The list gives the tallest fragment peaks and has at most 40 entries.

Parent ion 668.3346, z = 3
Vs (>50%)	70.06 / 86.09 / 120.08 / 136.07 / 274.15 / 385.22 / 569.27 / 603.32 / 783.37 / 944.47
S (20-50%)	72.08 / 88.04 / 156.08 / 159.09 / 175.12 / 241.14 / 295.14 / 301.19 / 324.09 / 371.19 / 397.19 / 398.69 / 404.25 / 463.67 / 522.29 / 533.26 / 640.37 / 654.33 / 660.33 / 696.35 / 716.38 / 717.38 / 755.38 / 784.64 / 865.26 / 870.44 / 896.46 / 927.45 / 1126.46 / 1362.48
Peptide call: DVRPWELYNNIEAEVR
Assignment confidence: 99%
Modified residues: none
Calculated monoisotopic mass: 2001.9908 Da
Matched intensity: 54%
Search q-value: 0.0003
From protein: Dynein beta chain, ciliary (LOC411894, A0A7M7IJG5)
Species: Apis mellifera
Observed mass: 2001.982 Da
Residues whose order the peaks leave open: D1-R3, P4-W5, E12-V15
Assigned peaks:
70.06	immonium P
72.08	immonium V
86.09	immonium L/I
88.04	a1
136.07	immonium Y
159.09	immonium W
175.12	y1
371.19	b3
385.22	y3-H2O
569.27	internal RPWE
603.32	y5
654.33	b5
716.38	y6
755.38	a6
783.37	b6
896.46	b7
927.45	y8-NH3
944.47	y8

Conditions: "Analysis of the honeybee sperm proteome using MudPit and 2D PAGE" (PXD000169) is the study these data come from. Species: Apis mellifera. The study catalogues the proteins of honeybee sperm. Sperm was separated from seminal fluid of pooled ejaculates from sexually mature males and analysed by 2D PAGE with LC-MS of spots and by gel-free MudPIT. Sample conditions: material: sperm; time: adult male, 2-3 weeks after emergence; method: MudPIT, strong cation exchange then C18, Agilent QTOF. The proteins had been digested by trypsin.